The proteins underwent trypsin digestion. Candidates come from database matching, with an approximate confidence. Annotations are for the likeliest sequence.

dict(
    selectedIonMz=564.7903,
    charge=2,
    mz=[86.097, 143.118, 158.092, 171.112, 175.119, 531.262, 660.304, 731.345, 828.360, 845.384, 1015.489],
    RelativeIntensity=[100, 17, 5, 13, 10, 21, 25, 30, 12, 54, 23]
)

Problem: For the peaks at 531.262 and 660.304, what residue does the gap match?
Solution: Taking the difference yields 129.042, in agreement with glutamate (E), residue mass 129.043.

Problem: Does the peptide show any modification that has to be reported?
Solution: No, none.

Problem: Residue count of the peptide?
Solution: The peptide has 10 residues.

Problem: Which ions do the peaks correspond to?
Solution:
175.12 → y1+
531.26 → y4+
660.30 → y5+
731.35 → y6+
845.38 → y7+
1015.49 → y9+
171.11 → b2+
158.09 → y1-NH3+
828.36 → y7-NH3+
143.12 → a2+
86.10 → imm(L/I)

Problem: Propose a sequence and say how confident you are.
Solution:
1. IGINAENNQR (99%)

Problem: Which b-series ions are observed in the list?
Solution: b2.

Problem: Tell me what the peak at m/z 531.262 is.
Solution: m/z 531.262, ion y4+, the last 4 residues (NNQR), charge 1+.

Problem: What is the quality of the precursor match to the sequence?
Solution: The calculated m/z equals 564.7914; accordingly, the error equals -2.0 ppm.

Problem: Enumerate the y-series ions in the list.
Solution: y1, y4, y5, y6, y7 and y9.